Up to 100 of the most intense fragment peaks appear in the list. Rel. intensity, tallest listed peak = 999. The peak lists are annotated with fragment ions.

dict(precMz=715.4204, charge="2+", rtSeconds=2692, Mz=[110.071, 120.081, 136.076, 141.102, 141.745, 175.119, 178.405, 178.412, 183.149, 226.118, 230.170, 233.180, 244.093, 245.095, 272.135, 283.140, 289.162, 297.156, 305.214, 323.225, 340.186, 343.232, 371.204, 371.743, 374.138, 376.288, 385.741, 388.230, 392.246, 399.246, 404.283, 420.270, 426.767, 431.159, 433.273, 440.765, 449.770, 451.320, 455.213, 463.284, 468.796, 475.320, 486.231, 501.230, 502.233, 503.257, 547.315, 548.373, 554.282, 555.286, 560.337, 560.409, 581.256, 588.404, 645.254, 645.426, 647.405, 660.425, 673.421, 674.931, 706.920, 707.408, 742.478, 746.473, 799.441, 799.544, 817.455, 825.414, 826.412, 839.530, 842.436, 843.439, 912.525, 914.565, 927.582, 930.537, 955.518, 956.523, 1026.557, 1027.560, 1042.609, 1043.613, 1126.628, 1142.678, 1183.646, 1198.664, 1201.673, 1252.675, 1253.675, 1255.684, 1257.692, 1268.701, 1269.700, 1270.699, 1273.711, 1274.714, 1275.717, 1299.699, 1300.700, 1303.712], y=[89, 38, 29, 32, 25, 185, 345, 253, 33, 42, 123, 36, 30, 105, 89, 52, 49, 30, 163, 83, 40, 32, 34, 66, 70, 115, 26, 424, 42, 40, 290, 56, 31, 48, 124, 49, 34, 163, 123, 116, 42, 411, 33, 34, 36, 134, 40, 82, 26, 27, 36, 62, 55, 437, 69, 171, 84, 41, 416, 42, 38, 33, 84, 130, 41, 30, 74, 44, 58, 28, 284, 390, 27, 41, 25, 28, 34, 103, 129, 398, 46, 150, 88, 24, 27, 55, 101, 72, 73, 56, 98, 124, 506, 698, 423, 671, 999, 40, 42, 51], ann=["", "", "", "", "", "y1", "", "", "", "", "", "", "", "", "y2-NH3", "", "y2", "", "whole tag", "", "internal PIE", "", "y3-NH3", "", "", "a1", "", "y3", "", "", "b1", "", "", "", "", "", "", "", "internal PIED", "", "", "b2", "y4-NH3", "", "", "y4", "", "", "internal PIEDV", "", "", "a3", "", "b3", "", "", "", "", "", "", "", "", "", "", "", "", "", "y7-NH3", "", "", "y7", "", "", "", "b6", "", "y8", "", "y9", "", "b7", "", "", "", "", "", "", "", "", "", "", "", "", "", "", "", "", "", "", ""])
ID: [TMTpro]-VAIPIEDVNR
Match probability: 99%
PTMs: a TMTpro tag on the N-terminus
Elemental formula: C57[13C]7H109N15[15N]2O19
Mass error: +0.1 ppm
Share of listed intensity explained: 26%
Backbone bonds with an ion: 7 of 9
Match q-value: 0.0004
Source protein: Dedicator of cytokinesis protein 1 (DOCK1, Q14185)
Residues the ladder does not order: P4-E6

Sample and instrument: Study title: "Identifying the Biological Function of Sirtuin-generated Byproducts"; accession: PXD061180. Sample from Homo sapiens. Conditions of this sample: strain: HCT116; material: cell lysate; extract: soluble fraction after 48-58 °C heat gradient; multiplexed treatments: water control, O-acetyl-ADP-ribose, ADP-ribose, nicotinamide, NAD, AMP (1 mM each). The digestion used trypsin. Instrument used: Orbitrap Fusion Lumos. Fragmentation used: HCD.